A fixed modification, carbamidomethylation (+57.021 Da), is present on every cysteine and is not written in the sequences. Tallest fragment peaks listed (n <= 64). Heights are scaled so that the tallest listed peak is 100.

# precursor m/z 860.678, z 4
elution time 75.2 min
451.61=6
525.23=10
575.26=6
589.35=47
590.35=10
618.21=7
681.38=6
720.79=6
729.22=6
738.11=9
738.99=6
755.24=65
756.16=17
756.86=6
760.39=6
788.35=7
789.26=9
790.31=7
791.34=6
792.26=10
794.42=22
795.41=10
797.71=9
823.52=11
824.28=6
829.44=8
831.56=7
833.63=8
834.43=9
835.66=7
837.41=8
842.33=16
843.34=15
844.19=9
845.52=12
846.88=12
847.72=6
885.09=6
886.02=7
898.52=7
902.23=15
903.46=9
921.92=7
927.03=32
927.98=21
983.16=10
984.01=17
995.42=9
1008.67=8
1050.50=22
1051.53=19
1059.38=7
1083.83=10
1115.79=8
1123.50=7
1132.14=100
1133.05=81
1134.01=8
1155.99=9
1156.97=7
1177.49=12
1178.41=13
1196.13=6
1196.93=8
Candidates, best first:
1) FRCPEVLFQPSLIGMEAAGIHETTYNSIMK [tentative]
2) FRCPEVLFQPSIIGMEAAGIHETTYNSIMK [doubtful]
Mass alone cannot separate the I and L versions.
Measured neutral mass: 3438.683 Da
Marked peaks (top candidate):
1132.14,y21++
755.24,y6
589.35,b9++
927.03,y17++
794.42,b13++
756.16,y6 iso1
902.23,b7
1177.49,b9 or b21++
846.88,y23+++
525.23,b8++
1083.83,y20++
789.26,b6
738.11,b12++ or y6-NH3
898.52,y16++
451.61,b7++
1196.13,y22++
681.38,b11++
575.26,y5-NH3

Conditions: The proteins had been digested by trypsin. For these spectra the fragmentation method was CID. Fragments were measured at unit resolution, so match them within 0.5 m/z.